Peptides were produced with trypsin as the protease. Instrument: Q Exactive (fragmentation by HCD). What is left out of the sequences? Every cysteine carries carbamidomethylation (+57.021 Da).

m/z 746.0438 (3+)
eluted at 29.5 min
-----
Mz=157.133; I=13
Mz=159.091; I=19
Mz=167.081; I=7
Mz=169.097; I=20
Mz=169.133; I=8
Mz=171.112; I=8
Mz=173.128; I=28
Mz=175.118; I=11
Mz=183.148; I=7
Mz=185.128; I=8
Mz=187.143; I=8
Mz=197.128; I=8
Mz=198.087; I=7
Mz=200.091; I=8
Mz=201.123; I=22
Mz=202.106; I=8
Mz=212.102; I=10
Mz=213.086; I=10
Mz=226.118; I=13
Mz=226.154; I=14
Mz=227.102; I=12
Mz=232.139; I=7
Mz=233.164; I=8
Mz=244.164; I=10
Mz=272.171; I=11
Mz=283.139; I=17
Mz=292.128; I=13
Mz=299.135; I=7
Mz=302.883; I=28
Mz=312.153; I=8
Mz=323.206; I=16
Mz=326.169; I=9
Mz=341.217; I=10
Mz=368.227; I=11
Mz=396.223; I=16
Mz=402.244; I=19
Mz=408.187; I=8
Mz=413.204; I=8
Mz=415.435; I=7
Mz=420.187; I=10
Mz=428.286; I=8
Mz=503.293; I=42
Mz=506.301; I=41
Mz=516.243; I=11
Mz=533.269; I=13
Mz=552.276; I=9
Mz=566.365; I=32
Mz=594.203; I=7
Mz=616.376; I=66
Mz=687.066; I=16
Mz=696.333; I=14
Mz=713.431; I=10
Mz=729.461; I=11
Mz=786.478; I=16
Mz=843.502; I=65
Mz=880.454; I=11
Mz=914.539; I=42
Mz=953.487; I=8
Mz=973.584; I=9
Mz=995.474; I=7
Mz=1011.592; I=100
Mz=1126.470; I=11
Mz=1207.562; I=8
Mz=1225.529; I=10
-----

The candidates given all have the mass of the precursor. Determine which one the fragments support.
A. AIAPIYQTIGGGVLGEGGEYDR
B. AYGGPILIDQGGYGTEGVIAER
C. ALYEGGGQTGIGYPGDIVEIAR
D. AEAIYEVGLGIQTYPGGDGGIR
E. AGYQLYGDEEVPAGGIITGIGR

It is E, AGYQLYGDEEVPAGGIITGIGR.

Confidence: 0.99
Fragment matches: 169.097 [internal PA] | 169.133 [internal VP-CO] | 171.112 [internal GI] | 175.118 [y1] | 197.128 [internal VP] | 226.118 [internal PAG] | 232.139 [y2] | 283.139 [internal PAGG] | 292.128 [b3] | 326.169 [internal EVP] | 341.217 [internal GGII] | 396.223 [internal PAGGI] | 402.244 [y4] | 420.187 [b4] | 503.293 [y5] | 506.301 [y11 2+] | 516.243 [b5-NH3] | 533.269 [b5] | 616.376 [y6] | 696.333 [b6] | 729.461 [y7] | 786.478 [y8] | 843.502 [y9] | 914.539 [y10] | 1011.592 [y11] | 1126.470 [b10] | 1225.529 [b11]